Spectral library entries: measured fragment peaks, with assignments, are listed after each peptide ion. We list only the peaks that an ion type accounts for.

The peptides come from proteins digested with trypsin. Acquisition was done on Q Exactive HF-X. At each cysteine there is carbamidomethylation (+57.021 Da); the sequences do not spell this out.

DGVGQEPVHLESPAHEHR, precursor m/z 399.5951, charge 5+
110.072	100.0 imm. H
404.866	56.8 y10+++
102.055	53.3 imm. E
272.124	37.5 b3
175.119	36.7 y1
441.220	34.3 y3
289.643	33.5 y4++
169.133	33.5 internal PV-CO
312.178	32.4 y2
538.268	27.7 y9++
578.278	26.3 y4
606.797	26.3 y10++
417.202	24.7 y7++
470.240	24.3 y12+++
373.688	22.5 y6++
251.150	22.4 internal HL
244.129	17.4 a3
962.444	17.2 y8
746.370	16.1 y6
481.726	15.4 y8++
329.146	14.4 b4
223.155	13.3 internal HL-CO
173.056	12.7 b2
833.402	11.7 y7
334.187	11.2 internal PVH
649.316	10.9 y5
197.128	10.7 internal PV
472.721	10.7 y8-H2O++
215.139	10.3 internal LE-CO
237.134	9.9 internal VH
437.890	9.8 y11+++
1075.530	8.7 y9
254.113	7.6 b3-H2O
186.087	7.4 internal GQ
243.133	6.8 internal LE
440.177	6.8 b5-NH3
325.162	6.3 y5++
408.196	5.5 y7-H2O++
457.205	5.3 b5
P(correct): 0.99

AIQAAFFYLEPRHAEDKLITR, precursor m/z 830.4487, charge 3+
136.076	100.0 imm. Y
1018.041	67.7 y16++
1089.079	59.9 y18++
1053.559	55.0 y17++
668.377	50.7 y11++
157.133	50.0 a2
120.081	43.1 imm. F
944.508	42.3 y15++
110.071	34.5 imm. H
870.972	32.1 y14++
101.071	31.1 imm. Q
1153.109	30.7 y19++
175.119	30.2 y1
630.429	30.0 y5
313.186	25.3 b3
185.128	18.7 b2
1144.597	17.4 y19-NH3++
384.224	14.7 b4
789.441	13.7 y13++
271.140	13.6 internal QAA
200.103	11.3 internal QA
102.055	10.4 imm. E
242.186	10.1 internal KL
1080.567	6.7 y18-NH3++
455.261	6.1 b5
732.900	5.9 y12++
215.139	5.9 internal IT
172.108	5.7 internal QA-CO
187.144	5.6 internal IT-CO
P(correct): 0.99